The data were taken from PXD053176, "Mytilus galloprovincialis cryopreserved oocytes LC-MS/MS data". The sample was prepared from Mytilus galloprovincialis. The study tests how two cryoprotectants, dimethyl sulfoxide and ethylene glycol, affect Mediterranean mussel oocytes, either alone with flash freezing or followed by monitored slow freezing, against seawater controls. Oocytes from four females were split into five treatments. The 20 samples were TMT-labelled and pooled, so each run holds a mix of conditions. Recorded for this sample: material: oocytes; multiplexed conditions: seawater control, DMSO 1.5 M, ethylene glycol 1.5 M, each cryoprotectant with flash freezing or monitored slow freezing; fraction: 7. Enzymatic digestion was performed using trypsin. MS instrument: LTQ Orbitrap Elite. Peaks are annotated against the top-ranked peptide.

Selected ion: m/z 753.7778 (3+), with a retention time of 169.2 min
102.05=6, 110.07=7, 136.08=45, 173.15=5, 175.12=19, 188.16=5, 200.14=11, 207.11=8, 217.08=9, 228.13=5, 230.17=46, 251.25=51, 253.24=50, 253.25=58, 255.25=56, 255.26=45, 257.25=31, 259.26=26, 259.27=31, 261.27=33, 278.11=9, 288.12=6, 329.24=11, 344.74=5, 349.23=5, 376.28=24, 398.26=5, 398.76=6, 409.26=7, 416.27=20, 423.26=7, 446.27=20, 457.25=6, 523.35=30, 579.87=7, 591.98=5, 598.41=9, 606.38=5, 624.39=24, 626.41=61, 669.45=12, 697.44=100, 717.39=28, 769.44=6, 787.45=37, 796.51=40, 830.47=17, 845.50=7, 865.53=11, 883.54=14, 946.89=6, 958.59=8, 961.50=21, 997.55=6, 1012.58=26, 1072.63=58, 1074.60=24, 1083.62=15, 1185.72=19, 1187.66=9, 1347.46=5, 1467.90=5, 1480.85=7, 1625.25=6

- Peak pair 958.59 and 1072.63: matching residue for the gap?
  Taking the difference yields 114.04, in agreement with asparagine (N), residue mass 114.04.

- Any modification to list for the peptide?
  Yes, report a TMT 6/10/11-plex tag on the N-terminus and a TMT 6/10/11-plex tag on K1.

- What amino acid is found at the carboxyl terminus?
  Arginine (R).

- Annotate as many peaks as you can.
  175.12  y1 +R
446.27  y4 +SIA
717.39  y7 +GVD
830.47  y8 +L
961.50  y9 +M
1074.60  y10 +L
1187.66  y11 +I
845.50  b3 +(tmt)-K(tmt)EE
423.26  b3 2+
958.59  b4 +L
1072.63  b5 +N
1185.72  b6 +I
102.05  imm(E)
230.17  tag ion

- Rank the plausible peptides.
  (tmt)-K(tmt)EELNILMLGVDSIAR
Confidence: firm

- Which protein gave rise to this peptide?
  DUF229 domain containing protein (MGAL_10B002107, A0A8B6FFN5), residues 197 to 212.